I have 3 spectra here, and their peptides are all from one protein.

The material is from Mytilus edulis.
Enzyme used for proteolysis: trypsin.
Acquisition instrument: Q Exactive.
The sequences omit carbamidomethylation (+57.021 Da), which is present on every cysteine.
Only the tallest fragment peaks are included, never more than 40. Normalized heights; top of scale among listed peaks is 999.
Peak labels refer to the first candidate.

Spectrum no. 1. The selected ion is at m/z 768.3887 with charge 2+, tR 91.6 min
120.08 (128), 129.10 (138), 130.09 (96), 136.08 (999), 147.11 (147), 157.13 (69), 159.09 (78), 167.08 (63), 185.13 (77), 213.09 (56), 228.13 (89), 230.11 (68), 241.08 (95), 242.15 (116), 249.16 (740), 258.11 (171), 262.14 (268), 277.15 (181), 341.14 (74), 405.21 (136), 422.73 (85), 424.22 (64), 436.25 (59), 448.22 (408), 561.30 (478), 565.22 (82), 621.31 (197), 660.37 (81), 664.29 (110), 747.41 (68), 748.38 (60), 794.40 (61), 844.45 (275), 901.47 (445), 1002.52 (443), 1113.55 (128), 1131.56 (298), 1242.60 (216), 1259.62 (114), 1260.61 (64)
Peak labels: 147.11 = y1 +K | 262.14 = y2 +D | 448.22 = y3 +W | 561.30 = y4 +L | 660.37 = y5 +V | 844.45 = y7 +PS | 422.73 = y7++ | 901.47 = y8 +G | 1002.52 = y9 +T | 1131.56 = y10 +E | 1259.62 = y11 +Q | 277.15 = b2 +YL | 405.21 = b3 +Q | 129.10 = y1-H2O | 130.09 = y1-NH3 | 1113.55 = y10-H2O | 1242.60 = y11-NH3 | 621.31 = y11-H2O++ | 249.16 = a2 | 230.11 = QE-CO internal | 242.15 = LQ internal | 258.11 = QE internal | 136.08 = immonium Y | 159.09 = immonium W
Best hit: YLQETGPSVLWDK [99%]

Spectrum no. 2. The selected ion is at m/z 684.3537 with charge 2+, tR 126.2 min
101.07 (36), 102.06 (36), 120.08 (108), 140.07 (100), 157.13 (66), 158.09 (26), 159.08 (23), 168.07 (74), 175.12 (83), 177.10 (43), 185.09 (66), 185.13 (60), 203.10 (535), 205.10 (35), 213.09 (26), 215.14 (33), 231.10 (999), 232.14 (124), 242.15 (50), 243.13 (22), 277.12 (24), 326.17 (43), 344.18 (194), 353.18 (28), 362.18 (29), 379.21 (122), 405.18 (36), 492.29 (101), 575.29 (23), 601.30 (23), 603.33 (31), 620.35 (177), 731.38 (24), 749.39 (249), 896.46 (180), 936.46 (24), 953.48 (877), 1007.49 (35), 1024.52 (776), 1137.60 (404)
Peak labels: 175.12 = y1 +R | 232.14 = y2 +G | 379.21 = y3 +F | 492.29 = y4 +L | 620.35 = y5 +Q | 749.39 = y6 +E | 896.46 = y7 +F | 953.48 = y8 +G | 1024.52 = y9 +A | 1137.60 = y10 +L | 231.10 = b2 +TE | 344.18 = b3 +L | 158.09 = y1-NH3 | 362.18 = y3-NH3 | 603.33 = y5-NH3 | 731.38 = y6-H2O | 936.46 = y8-NH3 | 1007.49 = y9-NH3 | 213.09 = b2-H2O | 326.17 = b3-H2O | 601.30 = b6-H2O | 203.10 = a2 | 157.13 = LA-CO internal | 177.10 = GF-CO internal | 185.13 = LA internal | 205.10 = GF internal | 215.14 = EL-CO internal | 242.15 = QL internal | 243.13 = EL internal | 277.12 = FE internal | 405.18 = FEQ internal | 101.07 = immonium Q | 102.06 = immonium E | 120.08 = immonium F
Best hit: TELAGFEQLFGR [99%]

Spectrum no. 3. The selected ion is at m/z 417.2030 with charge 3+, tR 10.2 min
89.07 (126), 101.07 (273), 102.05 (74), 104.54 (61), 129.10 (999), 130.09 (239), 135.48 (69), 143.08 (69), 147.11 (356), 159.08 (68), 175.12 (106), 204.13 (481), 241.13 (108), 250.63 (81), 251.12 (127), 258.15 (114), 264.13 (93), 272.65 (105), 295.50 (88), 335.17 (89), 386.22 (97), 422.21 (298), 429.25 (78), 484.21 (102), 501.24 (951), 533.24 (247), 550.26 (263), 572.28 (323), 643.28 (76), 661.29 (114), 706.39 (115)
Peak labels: 147.11 = y1 +K | 204.13 = y2 +G | 335.17 = y3 +M | 422.21 = y4 +S | 550.26 = y5 +Q | 258.15 = b2 +TR | 386.22 = b3 +Q | 501.24 = b4 +D | 251.12 = b4++ | 572.28 = b5 +A | 129.10 = y1-H2O | 130.09 = y1-NH3 | 533.24 = y5-NH3 | 661.29 = y6-NH3 | 241.13 = b2-NH3 | 484.21 = b4-NH3 | 101.07 = immonium Q
Best hit: TRQDAQQSMGK [99%]

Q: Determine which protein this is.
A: UTP--glucose-1-phosphate uridylyltransferase (MEDL_63916, A0A8S3VF90).

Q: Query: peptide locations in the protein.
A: TRQDAQQSMGK (32-42), TELAGFEQLFGR (61-72), YLQETGPSVLWDK (73-85).

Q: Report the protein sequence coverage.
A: Out of 450 residues, 36; that is 8%.